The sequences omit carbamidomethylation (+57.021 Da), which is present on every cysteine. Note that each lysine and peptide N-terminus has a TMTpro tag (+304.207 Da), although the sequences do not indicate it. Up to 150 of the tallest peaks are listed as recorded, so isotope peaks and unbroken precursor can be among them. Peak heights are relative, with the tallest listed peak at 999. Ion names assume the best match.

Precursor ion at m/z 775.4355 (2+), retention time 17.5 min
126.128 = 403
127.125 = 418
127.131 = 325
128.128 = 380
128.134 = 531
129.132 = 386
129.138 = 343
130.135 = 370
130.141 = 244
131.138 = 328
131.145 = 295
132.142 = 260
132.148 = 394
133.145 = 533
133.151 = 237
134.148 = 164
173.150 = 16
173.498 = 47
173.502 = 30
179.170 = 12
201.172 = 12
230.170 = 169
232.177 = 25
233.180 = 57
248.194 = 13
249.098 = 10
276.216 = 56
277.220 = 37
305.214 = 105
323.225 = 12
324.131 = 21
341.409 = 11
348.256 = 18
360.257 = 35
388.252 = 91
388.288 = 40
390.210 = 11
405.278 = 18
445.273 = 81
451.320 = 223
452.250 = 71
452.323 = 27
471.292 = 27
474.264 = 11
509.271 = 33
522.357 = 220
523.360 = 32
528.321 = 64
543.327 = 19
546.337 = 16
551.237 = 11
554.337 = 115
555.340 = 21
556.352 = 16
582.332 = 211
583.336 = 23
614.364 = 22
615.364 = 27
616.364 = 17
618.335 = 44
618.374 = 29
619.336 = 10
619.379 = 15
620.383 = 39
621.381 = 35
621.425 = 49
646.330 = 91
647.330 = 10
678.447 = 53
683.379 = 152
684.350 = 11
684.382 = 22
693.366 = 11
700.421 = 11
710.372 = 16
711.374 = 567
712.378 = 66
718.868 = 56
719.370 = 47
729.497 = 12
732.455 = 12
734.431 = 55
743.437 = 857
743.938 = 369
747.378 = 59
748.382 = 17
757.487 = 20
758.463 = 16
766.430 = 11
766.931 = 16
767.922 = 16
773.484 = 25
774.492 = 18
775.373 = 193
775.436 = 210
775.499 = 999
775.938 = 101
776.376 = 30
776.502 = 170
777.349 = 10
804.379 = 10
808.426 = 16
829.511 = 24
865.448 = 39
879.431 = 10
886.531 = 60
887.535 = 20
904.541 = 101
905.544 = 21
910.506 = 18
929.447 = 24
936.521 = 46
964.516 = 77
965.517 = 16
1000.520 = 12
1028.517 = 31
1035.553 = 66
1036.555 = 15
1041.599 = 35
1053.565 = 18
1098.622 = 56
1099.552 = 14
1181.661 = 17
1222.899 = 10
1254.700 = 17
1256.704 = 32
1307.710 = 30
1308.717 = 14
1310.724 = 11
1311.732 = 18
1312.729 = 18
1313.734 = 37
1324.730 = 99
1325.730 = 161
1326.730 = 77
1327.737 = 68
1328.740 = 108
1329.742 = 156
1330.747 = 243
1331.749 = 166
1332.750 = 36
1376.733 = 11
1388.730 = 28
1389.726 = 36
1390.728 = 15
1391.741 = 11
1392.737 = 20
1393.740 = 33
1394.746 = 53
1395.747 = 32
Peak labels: 451.320 -> y1, 522.357 -> y2, 621.425 -> y3, 678.447 -> y4, 388.252 -> y5++, 904.541 -> y6, 1041.599 -> y7, 1098.622 -> y8, 452.250 -> b1, 509.271 -> b2, 646.330 -> b3, 929.447 -> b6, 1028.517 -> b7, 1099.552 -> b8, 886.531 -> y6-H2O, 445.273 -> b2-CH4SO, 582.332 -> b3-CH4SO, 711.374 -> b4-CH4SO, 808.426 -> b5-CH4SO, 865.448 -> b6-CH4SO, 964.516 -> b7-CH4SO, 1035.553 -> b8-CH4SO, 618.335 -> a3, 1000.520 -> a7, 743.437 -> p-CH4SO++, 766.430 -> p-H2O++, 775.436 -> p++, 324.131 -> int. GHE, 305.214 -> tag ion, 126.128 -> reporter ion, 127.125 -> reporter ion, 127.131 -> reporter ion, 128.128 -> reporter ion, 128.134 -> reporter ion, 129.132 -> reporter ion, 129.138 -> reporter ion, 130.135 -> reporter ion, 130.141 -> reporter ion, 131.138 -> reporter ion, 131.145 -> reporter ion, 132.142 -> reporter ion, 132.148 -> reporter ion, 133.145 -> reporter ion, 133.151 -> reporter ion, 134.148 -> reporter ion, 452.323 -> y1 isotope, 523.360 -> y2 isotope, 583.336 -> b3-CH4SO isotope, 619.336 -> a3 isotope, 647.330 -> b3 isotope, 712.378 -> b4-CH4SO isotope, 743.938 -> p-CH4SO++ isotope, 766.931 -> p-H2O++ isotope, 775.938 -> p++ isotope, 887.535 -> y6-H2O isotope, 905.544 -> y6 isotope, 965.517 -> b7-CH4SO isotope, 1036.555 -> b8-CH4SO isotope
ID: M(ox)GHEPGVAK
Chance of being right: 99%
Modifications: oxidation on M1
Molecular formula: C55[13C]14H114N14[15N]4O19S
Error: -1.0 ppm
Measured neutral mass: 1548.856 Da
Residues the ladder does not order: none

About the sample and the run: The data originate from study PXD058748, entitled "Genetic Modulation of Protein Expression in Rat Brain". Species sampled: Rattus norvegicus. Recorded for this sample: material: whole brain. Proteins were digested with trypsin. These are HCD spectra acquired on Orbitrap Fusion.